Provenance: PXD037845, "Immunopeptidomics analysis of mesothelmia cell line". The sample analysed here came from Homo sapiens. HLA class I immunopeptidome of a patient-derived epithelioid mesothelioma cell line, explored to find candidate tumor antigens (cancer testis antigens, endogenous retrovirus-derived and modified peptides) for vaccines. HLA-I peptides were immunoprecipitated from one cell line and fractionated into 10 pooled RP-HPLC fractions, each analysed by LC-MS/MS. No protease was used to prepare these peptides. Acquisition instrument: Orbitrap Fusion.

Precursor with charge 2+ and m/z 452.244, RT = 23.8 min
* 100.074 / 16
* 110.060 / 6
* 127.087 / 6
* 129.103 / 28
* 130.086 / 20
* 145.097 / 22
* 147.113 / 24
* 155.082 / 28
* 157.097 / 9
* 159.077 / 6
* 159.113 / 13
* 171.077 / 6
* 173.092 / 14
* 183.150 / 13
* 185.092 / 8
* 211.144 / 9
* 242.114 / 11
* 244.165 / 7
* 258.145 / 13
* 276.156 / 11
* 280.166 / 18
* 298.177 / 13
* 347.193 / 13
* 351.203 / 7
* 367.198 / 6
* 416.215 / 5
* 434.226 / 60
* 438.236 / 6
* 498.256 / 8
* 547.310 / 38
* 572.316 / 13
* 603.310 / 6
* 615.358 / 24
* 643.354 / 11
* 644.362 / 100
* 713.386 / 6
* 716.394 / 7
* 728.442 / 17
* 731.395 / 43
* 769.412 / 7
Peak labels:
| m/z | ion |
|---|---|
| 147.113 | y1 +K |
| 276.156 | y2 +E |
| 347.193 | y3 +A |
| 434.226 | y4 +S |
| 547.310 | y5 +L |
| 644.362 | y6 +P |
| 731.395 | y7 +S |
| 173.092 | b2 +AT |
| 129.103 | y1-H2O |
| 130.086 | y1-NH3 |
| 258.145 | y2-H2O |
| 416.215 | y4-H2O |
| 713.386 | y7-H2O |
| 155.082 | b2-H2O |
| 242.114 | b3-H2O |
| 145.097 | a2 |
| 157.097 | internal-SP-CO |
| 159.077 | internal-SA |
| 183.150 | internal-PL-CO |
| 185.092 | internal-SP |
| 211.144 | internal-PL |
| 280.166 | internal-SPL-H2O |
| 298.177 | internal-SPL |
| 498.256 | internal-PLSAE |
Plausible peptides:
1. ATSPLSAEK [almost certain, 99%]
Formula: C38H66N10O15; Theoretical neutral mass: 902.4709 Da; Share of listed intensity explained: 77%; Cleavages seen: 7 of 8; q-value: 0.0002; From protein: Partner and localizer of BRCA2 (PALB2, Q86YC2); Observed mass: 902.473 Da; Residues the ladder does not order: A1-T2